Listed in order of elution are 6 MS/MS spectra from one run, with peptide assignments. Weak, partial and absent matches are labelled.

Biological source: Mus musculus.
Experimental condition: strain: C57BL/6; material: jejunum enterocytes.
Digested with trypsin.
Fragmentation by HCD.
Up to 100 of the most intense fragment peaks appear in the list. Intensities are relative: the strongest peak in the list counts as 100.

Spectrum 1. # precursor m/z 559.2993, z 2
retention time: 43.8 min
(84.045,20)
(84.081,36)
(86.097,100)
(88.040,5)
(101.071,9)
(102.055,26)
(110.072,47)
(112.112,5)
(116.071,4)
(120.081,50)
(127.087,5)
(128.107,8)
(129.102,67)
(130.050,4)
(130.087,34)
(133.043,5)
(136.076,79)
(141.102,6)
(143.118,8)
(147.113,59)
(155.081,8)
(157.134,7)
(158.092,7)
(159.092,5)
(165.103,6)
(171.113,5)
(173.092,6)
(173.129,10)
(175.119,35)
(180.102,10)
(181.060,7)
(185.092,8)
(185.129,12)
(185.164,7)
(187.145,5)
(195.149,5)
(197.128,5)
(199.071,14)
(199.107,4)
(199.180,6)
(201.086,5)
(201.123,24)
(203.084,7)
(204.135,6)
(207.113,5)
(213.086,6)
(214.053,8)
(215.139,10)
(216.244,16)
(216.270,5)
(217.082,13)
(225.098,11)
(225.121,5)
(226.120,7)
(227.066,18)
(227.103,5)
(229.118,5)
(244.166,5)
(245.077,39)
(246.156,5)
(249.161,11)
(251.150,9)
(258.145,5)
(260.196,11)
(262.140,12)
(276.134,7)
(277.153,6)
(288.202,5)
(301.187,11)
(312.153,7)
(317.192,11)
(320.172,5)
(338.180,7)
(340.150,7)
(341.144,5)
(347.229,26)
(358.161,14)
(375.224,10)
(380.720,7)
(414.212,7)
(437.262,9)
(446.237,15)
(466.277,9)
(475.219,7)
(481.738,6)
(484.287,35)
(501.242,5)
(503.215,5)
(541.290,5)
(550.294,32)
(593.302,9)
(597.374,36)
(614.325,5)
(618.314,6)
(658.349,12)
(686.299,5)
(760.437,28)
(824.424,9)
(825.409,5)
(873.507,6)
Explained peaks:
mz,ion
84.045,imm(E-H2O)
84.081,imm(K-NH3)
86.097,imm(L/I)
88.040,imm(D)
102.055,a1
110.072,imm(H)
129.102,y1-H2O
130.087,y1-NH3
136.076,imm(Y)
147.113,y1
173.129,int(SL-CO)
201.123,int(SL)
217.082,a2
225.098,int(HS)
227.066,b2-H2O
229.118,int(DL)
245.077,b2
249.161,int(LY-CO)
251.150,int(LH)
260.196,y2
277.153,int(LY)
320.172,int(LHS-H2O)
338.180,int(LHS)
340.150,b3-H2O
347.229,y3
358.161,b3
380.720,y6^2+
414.212,int(YLH)
437.262,y7^2+
466.277,y4-H2O
484.287,y4
501.242,int(YLHS)
503.215,b4-H2O
550.294,parent-H2O^2+
597.374,y5
760.437,y6
873.507,y7
Putative IDs:
1. EDLYLHSLK (prob. 0.99)
Modified residues: none | Monoisotopic mass: 1116.5815 Da | Share of listed intensity explained: 63% | Measured neutral mass: 1116.584 Da

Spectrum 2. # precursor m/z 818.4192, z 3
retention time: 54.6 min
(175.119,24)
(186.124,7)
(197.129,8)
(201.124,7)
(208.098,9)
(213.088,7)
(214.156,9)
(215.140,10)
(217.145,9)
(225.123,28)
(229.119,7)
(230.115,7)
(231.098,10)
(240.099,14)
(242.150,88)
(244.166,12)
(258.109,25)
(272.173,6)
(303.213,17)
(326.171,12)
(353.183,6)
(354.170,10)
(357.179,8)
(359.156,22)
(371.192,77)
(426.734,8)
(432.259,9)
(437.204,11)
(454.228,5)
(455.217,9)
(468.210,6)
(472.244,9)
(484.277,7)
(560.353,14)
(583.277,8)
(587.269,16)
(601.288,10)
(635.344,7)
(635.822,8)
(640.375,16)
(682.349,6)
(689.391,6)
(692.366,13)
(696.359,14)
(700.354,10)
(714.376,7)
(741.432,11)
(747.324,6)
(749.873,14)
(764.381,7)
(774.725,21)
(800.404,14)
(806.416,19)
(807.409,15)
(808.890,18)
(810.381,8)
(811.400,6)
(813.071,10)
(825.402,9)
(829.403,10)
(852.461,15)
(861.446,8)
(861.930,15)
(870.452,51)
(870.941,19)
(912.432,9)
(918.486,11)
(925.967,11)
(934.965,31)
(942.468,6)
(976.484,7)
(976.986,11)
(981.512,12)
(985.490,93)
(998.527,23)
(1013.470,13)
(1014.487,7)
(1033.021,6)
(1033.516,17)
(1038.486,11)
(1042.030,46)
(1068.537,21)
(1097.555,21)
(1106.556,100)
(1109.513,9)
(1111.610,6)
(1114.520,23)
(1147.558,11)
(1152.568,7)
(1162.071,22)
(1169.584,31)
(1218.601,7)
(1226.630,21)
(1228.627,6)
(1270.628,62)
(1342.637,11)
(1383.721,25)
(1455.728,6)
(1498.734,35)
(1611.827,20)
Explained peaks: none made
Putative IDs: none found
Measured neutral mass: 2452.236 Da

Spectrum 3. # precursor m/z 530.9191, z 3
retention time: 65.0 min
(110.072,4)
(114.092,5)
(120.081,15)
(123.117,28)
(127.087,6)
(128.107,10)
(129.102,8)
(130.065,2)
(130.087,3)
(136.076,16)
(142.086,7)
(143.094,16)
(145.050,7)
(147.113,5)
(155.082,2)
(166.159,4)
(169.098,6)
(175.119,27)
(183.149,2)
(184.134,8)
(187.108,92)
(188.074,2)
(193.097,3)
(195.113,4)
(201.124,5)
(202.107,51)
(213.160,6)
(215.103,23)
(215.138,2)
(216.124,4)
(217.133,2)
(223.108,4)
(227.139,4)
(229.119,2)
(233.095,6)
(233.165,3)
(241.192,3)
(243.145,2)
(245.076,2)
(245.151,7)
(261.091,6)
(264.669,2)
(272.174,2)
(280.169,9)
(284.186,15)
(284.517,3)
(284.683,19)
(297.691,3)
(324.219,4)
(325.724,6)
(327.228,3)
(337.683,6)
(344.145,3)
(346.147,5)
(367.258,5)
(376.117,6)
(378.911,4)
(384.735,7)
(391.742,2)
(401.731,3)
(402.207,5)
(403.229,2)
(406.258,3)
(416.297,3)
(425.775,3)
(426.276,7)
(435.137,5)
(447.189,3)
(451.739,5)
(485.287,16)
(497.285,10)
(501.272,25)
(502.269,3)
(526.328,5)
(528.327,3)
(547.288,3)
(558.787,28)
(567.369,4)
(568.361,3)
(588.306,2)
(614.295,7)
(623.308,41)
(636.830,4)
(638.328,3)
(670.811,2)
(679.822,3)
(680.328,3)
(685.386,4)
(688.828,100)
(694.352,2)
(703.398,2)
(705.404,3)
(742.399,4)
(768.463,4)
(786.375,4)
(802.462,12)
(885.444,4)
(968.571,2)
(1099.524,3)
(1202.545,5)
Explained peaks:
mz,ion
175.119,y1
187.108,a2
201.124,int(VE-CO)
215.103,b2
229.119,int(VE)
233.095,int(ME-CO)
245.076,int(ED)
261.091,int(ME)
280.169,y4^2+
337.683,y5^2+
344.145,int(EDV)
346.147,b3
376.117,int(MED)
402.207,y6^2+
403.229,y3
451.739,y7^2+
501.272,y8^2+
558.787,y9^2+
623.308,y10^2+
679.822,y11-H2O^2+
680.328,y11-H2O^2+ 13C
688.828,y11^2+
786.375,y6-NH3
885.444,y7-NH3
Putative IDs:
1. DVMEDVVEDRLDR (prob. 0.99)
Modified residues: none | Monoisotopic mass: 1589.7355 Da | Share of listed intensity explained: 47% | Measured neutral mass: 1589.735 Da

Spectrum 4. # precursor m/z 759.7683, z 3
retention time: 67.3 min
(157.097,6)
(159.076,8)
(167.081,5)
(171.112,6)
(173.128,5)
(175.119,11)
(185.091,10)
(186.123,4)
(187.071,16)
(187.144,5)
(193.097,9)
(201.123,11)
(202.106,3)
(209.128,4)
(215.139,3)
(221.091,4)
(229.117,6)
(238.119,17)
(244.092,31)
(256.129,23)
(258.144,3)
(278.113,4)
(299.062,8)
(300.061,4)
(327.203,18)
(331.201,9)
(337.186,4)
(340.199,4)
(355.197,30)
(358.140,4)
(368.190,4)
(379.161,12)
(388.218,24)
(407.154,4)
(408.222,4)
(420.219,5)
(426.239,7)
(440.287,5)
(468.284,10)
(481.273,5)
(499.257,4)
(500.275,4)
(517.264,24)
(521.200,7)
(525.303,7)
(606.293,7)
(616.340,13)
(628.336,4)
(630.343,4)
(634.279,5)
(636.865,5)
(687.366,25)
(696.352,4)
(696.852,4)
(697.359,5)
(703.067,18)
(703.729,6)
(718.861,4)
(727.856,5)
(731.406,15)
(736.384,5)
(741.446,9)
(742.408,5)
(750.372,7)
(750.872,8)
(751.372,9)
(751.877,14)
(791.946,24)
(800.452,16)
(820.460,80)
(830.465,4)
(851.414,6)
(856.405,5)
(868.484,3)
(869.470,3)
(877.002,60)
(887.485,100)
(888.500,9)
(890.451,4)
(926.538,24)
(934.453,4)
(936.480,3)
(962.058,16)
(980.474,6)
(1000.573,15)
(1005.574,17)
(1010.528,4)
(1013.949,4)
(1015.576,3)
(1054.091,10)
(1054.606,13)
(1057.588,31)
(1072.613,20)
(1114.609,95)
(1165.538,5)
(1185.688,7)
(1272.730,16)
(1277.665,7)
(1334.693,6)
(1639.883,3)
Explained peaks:
mz,ion
157.097,int(GV)
159.076,int(SA)
167.081,int(PS-H2O)
171.112,b2
173.128,int(SI-CO)
175.119,y1
185.091,int(PS)
186.123,int(GK)
187.071,int(GE)
187.144,int(TI-CO)
201.123,int(SI)
215.139,int(TI)
238.119,int(APS-H2O)
244.092,int(GEG)
256.129,int(APS)
258.144,int(SAV)
327.203,a4
337.186,b4-H2O
355.197,b4
368.190,int(GPNV)
408.222,b5-H2O
426.239,b5
468.284,int(PSAVL)
499.257,y5-H2O
517.264,y5
525.303,b6
636.865,y13^2+
703.067,y22^3+
731.406,y7
791.946,y16^2+
820.460,y17^2+
830.465,y8
868.484,y18-NH3^2+
869.470,y9-H2O
877.002,y18^2+
887.485,y9
888.500,b10-H2O
926.538,y19^2+
962.058,y20^2+
1005.574,b11
1015.576,y10
1054.091,y22^2+
1054.606,y11-H2O
1072.613,y11
1185.688,y12
1272.730,y13
1639.883,y17
Putative IDs:
1. VAPSAVLGPNVSIGKGVTIGEGVR (prob. 0.99)
Modified residues: none | Monoisotopic mass: 2276.2852 Da | Share of listed intensity explained: 60% | Measured neutral mass: 2276.283 Da

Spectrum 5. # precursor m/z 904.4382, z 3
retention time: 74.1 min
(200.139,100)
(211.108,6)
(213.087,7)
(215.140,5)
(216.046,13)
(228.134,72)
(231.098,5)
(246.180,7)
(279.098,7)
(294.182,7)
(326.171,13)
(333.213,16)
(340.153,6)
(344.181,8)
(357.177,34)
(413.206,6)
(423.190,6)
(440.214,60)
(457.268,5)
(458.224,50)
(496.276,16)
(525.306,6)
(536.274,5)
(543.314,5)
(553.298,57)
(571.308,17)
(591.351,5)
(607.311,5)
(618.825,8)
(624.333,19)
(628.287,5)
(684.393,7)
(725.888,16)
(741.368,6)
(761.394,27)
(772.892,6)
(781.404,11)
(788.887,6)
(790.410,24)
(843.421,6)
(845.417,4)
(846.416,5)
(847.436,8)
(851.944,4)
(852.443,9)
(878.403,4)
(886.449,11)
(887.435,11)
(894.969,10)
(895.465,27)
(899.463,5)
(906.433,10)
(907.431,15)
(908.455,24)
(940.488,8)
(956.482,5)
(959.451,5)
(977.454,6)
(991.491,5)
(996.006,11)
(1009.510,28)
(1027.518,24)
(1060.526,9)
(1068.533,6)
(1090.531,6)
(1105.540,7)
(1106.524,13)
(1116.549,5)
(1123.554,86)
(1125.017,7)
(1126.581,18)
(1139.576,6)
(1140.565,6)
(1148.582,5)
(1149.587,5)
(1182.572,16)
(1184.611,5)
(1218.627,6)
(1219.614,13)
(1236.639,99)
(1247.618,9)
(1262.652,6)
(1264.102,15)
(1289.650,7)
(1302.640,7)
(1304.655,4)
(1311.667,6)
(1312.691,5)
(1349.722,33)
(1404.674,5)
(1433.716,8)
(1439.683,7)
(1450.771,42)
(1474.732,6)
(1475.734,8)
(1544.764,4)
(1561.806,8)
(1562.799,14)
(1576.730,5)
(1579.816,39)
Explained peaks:
mz,ion
294.182,y2
591.351,y5
788.887,y13^2+
845.417,y14^2+
996.006,y17^2+
1060.526,y18^2+
1068.533,y9
1116.549,y19-NH3^2+
1139.576,y10
1182.572,y20^2+
1264.102,y21^2+
1302.640,y11
1439.683,y12
1576.730,y13
Putative IDs:
1. ALYDEESTIIHHYAFSENPTVFK (prob. 0.90)
Modified residues: none | Monoisotopic mass: 2710.2915 Da | Share of listed intensity explained: 7% | Measured neutral mass: 2710.293 Da

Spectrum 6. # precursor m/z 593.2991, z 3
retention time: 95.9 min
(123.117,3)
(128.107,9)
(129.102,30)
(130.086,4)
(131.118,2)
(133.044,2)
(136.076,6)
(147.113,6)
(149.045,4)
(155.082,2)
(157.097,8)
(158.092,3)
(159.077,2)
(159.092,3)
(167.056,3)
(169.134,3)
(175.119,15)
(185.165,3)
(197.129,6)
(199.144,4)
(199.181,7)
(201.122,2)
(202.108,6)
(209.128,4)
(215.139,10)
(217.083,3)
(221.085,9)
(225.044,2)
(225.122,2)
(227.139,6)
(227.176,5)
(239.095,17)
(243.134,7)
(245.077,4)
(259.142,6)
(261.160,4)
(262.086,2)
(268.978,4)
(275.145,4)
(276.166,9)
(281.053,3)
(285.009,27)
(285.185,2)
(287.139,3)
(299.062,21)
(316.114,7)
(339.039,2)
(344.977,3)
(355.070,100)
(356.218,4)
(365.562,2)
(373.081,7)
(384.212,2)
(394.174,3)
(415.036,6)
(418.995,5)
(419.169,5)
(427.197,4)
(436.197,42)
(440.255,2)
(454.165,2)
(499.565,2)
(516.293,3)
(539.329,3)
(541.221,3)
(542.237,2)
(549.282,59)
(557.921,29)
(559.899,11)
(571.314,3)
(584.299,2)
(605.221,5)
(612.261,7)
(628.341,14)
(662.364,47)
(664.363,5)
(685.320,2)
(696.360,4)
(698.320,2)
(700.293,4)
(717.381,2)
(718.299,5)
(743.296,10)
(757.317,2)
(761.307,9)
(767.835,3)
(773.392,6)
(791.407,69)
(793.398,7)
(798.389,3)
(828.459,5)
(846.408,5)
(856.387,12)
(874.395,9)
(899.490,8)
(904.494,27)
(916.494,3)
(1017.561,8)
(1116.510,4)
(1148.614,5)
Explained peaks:
mz,ion
129.102,a2
133.044,imm(C(cam))
157.097,b2
158.092,y1-NH3
159.077,int(GT)
175.119,y1
199.181,int(LI-CO)
215.139,int(IE-CO)
217.083,int(TD)
225.122,int(IE-H2O)
227.176,int(LI)
243.134,int(IE)
245.077,int(DE)
259.142,y2-NH3
262.086,int(C(+57.02)T)
275.145,y4^2+
276.166,y2
316.114,int(DEA)
356.218,int(LIE)
419.169,y3-NH3
436.197,y3
541.221,b6-H2O
549.282,y4
612.261,b7-H2O
662.364,y5
743.296,b8-H2O
761.307,b8
773.392,y6-H2O
791.407,y6
856.387,b9-H2O
874.395,b9
904.494,y7
1116.510,b11
1148.614,y9
Putative IDs:
1. GVGTDEAMLIEILC(+57.02)TR (prob. 0.99)
Modified residues: carbamidomethylation on C14 | Monoisotopic mass: 1776.8750 Da | Share of listed intensity explained: 50% | Measured neutral mass: 1776.875 Da